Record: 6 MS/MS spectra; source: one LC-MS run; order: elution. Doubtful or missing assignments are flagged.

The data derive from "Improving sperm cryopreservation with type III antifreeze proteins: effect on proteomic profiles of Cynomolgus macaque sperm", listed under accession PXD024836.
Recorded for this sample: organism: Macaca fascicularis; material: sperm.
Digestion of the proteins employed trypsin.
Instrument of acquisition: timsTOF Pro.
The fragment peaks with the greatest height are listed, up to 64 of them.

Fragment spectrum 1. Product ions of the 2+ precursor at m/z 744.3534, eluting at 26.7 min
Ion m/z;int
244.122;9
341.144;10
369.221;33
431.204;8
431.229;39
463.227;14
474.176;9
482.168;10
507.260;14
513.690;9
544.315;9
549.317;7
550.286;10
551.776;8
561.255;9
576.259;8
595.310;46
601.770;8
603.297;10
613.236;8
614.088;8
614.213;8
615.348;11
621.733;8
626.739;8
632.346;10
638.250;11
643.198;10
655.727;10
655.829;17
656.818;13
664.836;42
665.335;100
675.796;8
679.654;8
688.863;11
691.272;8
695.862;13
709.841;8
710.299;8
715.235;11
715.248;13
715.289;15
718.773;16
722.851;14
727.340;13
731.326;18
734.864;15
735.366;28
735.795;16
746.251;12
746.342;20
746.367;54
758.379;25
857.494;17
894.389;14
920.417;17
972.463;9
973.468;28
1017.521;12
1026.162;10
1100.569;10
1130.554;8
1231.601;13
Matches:
  ASPTNC[Carbamidomethyl]IQ[Deamidated]AIAANR (0.70)
Peak assignments: y4 431.229; y5 544.315; y6 615.348; y8 857.494; y9 1017.521; y12++ 665.335; y12-NH3++ 656.818; b6-H2O 613.236; b6-NH3 614.213; precursor-H2O++ 735.366

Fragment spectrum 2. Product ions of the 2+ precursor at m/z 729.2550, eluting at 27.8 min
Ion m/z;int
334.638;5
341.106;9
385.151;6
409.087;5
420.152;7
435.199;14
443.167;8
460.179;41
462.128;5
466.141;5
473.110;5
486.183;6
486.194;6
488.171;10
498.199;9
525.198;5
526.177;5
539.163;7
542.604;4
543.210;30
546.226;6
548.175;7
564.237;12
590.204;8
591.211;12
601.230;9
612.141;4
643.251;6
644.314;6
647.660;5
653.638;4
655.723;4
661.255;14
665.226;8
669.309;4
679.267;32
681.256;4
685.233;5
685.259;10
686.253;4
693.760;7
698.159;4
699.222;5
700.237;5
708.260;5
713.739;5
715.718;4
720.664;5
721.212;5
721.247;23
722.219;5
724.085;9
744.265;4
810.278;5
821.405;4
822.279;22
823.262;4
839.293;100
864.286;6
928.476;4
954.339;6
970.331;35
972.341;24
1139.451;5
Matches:
  GAN[Ammonia-loss]DFMC[Carbamidomethyl]DEMER (0.70)
Peak assignments: y3 435.199; y4 564.237; y5 679.267; y6 839.293; y6++ 420.152; y7 970.331; y10++ 665.226; b4 341.106; b5 488.171; y4-H2O 546.226; y5-H2O 661.255; y6-NH3 822.279; a5 460.179

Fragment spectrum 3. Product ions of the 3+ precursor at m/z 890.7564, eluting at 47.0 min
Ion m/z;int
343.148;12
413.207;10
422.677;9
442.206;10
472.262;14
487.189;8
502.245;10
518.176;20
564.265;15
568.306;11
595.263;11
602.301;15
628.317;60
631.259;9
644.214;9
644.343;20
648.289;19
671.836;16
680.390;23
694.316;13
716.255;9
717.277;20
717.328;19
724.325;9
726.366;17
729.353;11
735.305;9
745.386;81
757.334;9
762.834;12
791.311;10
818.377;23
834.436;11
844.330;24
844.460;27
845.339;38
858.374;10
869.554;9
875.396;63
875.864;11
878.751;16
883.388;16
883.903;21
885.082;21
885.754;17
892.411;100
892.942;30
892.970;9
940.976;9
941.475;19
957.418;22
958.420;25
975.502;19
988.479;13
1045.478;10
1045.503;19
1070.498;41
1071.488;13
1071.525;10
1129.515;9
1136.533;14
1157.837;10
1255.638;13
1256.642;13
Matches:
  SPGGSSGGEGALIGSGGSPLGLGTDMGGS[Dehydrated]IR (0.35)
Peak assignments: y6 602.301; y7 717.328; y8 818.377; y9 875.396; y10 988.479; y11 1045.503; y13 1255.638; y13++ 628.317; y14++ 671.836; b11 844.330; b12 957.418; b13 1070.498; y9-NH3 858.374; y21-NH3++ 940.976; precursor-NH3+++ 885.082; y21-NH3++ isotope 941.475; b12 isotope 958.420; y13 isotope 1256.642

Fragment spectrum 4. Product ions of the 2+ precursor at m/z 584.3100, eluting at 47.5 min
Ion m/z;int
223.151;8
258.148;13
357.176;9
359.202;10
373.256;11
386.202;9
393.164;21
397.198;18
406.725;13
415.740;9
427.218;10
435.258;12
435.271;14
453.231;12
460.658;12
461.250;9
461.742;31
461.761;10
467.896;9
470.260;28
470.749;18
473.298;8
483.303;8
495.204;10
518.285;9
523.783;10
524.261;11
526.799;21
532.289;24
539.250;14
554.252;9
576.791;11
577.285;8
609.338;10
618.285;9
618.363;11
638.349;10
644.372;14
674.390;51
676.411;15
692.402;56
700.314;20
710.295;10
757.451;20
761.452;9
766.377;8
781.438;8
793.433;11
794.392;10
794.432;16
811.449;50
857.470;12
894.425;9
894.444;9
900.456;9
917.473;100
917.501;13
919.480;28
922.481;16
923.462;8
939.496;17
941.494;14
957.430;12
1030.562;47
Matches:
  HLC[Carbamidomethyl]LLQEVR (0.90)
Peak assignments: y5 644.372; y6 757.451; y7 917.473; y8 1030.562; b4 524.261; b7 894.444; y3-NH3 386.202; y7-NH3 900.456; b3-H2O 393.164; a2 223.151

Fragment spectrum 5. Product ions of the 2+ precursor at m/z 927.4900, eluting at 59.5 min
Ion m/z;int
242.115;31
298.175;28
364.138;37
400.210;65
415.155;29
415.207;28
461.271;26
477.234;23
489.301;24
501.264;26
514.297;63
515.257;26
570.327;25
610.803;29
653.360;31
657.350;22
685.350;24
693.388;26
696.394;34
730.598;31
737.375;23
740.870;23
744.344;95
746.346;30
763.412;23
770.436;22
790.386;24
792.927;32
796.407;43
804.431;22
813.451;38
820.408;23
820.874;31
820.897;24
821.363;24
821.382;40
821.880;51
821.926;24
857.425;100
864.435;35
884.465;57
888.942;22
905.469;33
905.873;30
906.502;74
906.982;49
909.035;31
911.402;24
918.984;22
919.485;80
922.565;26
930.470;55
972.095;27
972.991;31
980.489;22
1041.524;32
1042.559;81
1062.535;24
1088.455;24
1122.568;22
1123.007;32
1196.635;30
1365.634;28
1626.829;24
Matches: no peptide assigned

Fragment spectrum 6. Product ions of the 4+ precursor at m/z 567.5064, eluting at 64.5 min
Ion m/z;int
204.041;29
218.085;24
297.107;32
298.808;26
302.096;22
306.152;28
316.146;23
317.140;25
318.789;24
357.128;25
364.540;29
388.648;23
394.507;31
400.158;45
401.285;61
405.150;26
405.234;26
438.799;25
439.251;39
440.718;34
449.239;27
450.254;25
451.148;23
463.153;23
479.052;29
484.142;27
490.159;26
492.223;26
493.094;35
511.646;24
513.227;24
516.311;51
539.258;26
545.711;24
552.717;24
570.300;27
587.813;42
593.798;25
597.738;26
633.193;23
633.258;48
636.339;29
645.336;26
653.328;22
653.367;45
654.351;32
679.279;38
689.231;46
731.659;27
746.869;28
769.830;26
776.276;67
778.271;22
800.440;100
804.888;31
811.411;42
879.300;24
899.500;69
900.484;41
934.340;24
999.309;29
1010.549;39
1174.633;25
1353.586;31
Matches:
  SC[Carbamidomethyl]RPC[Carbamidomethyl]DEGMFQVFHDLLR (0.90)
Peak assignments: y3 401.285; y4 516.311; y5 653.367; y6 800.440; y7 899.500; y7++ 450.254; y9 1174.633; y9++ 587.813; y10++ 653.328; b6 776.276; b6++ 388.648; y5-NH3 636.339; y8-NH3 1010.549; int DEG 302.096; int FHD 400.158